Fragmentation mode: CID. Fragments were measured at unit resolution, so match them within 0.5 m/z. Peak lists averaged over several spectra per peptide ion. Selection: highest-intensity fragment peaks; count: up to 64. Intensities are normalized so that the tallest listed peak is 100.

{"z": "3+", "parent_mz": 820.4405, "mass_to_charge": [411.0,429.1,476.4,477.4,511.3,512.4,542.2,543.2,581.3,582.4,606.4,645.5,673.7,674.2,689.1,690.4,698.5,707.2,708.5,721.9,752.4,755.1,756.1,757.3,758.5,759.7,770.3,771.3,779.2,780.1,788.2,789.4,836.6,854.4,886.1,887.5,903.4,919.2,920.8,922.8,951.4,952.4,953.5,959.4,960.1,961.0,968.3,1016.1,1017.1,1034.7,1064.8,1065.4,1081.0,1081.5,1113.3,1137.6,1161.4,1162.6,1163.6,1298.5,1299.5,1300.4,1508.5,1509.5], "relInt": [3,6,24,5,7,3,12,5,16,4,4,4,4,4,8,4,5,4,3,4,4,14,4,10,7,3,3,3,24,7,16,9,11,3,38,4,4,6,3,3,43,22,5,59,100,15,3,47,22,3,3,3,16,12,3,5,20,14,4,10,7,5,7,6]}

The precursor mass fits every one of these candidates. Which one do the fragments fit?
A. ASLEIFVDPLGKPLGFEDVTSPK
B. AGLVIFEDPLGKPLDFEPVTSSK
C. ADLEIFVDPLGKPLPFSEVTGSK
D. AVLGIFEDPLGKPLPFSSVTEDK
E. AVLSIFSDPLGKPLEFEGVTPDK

Selected: C, ADLEIFVDPLGKPLPFSEVTGSK. Counting the matched b and y ions gives 2 for A, 3 for B, 28 for C, 3 for D and 4 for E.

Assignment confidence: 99%
Assignments: 411.0 [b4-18], 429.1 [b4], 476.4 [y9(2+)], 542.2 [b5], 543.2 [b5+i], 581.3 [y11(2+)], 673.7 [y13(2+)], 698.5 [b13(2+)], 707.2 [y7], 755.1 [b14(2+)], 779.2 [y15(2+)], 788.2 [b7], 836.6 [y16(2+)], 854.4 [y8], 886.1 [y17(2+)], 903.4 [b8], 951.4 [y9], 952.4 [y9+i], 959.4 [y18(2+)], 1016.1 [y19(2+)], 1081.0 [y20(2+)], 1161.4 [y11], 1162.6 [y11+i], 1298.5 [b12], 1299.5 [b12+i], 1508.5 [b14], 1509.5 [b14+i]